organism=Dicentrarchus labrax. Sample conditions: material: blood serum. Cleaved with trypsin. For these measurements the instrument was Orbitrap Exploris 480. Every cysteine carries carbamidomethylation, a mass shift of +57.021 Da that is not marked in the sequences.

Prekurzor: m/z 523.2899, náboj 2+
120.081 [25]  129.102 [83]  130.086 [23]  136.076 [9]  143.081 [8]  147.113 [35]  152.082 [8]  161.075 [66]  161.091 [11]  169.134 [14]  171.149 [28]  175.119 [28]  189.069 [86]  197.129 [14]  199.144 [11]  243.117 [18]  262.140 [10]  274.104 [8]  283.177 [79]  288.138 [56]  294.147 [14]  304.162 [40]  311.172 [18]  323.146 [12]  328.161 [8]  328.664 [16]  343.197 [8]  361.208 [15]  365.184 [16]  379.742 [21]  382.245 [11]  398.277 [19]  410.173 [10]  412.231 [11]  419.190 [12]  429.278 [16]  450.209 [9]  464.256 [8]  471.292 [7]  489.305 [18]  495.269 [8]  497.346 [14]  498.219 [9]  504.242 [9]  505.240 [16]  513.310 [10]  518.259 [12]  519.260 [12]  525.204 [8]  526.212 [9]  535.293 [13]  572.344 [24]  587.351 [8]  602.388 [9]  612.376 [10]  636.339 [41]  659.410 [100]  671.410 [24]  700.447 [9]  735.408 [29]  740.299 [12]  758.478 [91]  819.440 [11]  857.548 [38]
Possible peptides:
* GGT[Dehydrated]LVTAVAM[Oxidation]K (confidence 0.35)
Neutral mass: 1044.565 Da
Fragment matches: 129.102 (y1-H2O) | 130.086 (y1-NH3) | 147.113 (y1) | 283.177 (a4) | 294.147 (y2) | 311.172 (b4) | 365.184 (y3) | 464.256 (y4) | 471.292 (y5-CH4SO) | 535.293 (y5) | 572.344 (y6-CH4SO) | 636.339 (y6) | 671.410 (y7-CH4SO) | 735.408 (y7)